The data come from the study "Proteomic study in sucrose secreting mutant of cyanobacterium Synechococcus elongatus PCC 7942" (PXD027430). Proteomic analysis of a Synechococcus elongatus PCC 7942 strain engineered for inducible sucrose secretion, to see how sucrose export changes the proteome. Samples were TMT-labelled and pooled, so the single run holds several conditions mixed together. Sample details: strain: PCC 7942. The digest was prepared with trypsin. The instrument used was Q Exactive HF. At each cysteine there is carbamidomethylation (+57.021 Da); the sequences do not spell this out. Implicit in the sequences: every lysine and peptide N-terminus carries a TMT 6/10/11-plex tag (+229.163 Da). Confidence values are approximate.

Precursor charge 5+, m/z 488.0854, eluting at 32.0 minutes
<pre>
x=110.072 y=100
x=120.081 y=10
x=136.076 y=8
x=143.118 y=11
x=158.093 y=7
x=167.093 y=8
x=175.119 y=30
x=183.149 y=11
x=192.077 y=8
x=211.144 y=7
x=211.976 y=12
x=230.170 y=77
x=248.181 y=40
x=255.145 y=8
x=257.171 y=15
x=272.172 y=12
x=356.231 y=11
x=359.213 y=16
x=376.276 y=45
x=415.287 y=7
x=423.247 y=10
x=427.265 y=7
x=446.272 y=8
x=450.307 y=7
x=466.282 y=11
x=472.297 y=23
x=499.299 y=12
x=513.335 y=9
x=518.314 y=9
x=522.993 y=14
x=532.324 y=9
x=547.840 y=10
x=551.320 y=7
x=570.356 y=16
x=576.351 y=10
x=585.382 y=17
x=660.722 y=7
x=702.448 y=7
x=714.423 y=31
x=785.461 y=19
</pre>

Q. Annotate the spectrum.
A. 376.276 [y1 +K], 513.335 [y2 +H], 257.171 [y2++], 570.356 [y3 +G], 551.320 [y11+++], 359.213 [b1 +E], 472.297 [b2 +I], 585.382 [b3 +L], 714.423 [b4 +E], 785.461 [b5 +A], 427.265 [b7+++ +HK], 446.272 [b8+++ +G], 415.287 [KG internal], 110.072 [imm(H)], 120.081 [imm(F)], 230.170 [tag ion]

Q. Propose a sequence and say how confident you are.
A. EILEAHKGPFTGQGHK 99%